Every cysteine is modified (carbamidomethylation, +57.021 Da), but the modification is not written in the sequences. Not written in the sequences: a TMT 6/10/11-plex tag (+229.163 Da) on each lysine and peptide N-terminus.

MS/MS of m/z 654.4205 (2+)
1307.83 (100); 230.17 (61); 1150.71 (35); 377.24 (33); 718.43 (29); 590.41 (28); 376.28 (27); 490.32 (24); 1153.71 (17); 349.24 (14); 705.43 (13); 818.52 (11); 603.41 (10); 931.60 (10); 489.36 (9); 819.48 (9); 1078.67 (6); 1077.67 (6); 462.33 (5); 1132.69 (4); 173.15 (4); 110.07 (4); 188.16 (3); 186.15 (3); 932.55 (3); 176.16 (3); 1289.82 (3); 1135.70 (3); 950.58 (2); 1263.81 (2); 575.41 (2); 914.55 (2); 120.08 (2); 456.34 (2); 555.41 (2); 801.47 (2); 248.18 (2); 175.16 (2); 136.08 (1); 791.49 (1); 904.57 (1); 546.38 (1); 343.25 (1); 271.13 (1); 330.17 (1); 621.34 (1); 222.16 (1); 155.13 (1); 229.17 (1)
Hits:
#1 FLLDTLK | 65%
#2 FILDTLK | 35%
Measured neutral mass: 1306.826 Da
Ions assigned for the first candidate: y1 (376.28); y2 (489.36); y3 (590.41); y4 (705.43); y5 (818.52); y6 (931.60); b1 (377.24); b2 (490.32); b3 (603.41); b4 (718.43); b5 (819.48); b5-H2O (801.47); b6-H2O (914.55); a1 (349.24); a2 (462.33); a3 (575.41); a5 (791.49); p (1307.83); int(LDT) (330.17); imm F (120.08); intact tag (230.17)

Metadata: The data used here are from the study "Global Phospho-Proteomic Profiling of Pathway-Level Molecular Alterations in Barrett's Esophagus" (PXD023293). Sample organism: Homo sapiens. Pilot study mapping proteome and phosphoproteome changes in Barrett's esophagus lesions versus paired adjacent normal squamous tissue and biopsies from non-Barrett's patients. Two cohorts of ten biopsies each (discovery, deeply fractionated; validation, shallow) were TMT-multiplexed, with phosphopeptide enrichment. Experimental condition: material: esophageal biopsy; multiplexed: Barrett's esophagus, paired adjacent normal and non-Barrett's control biopsies. The protease here was trypsin. Tandem mass spectra were obtained on Q Exactive HF-X. Note that fragments of known charge are reported as if singly charged.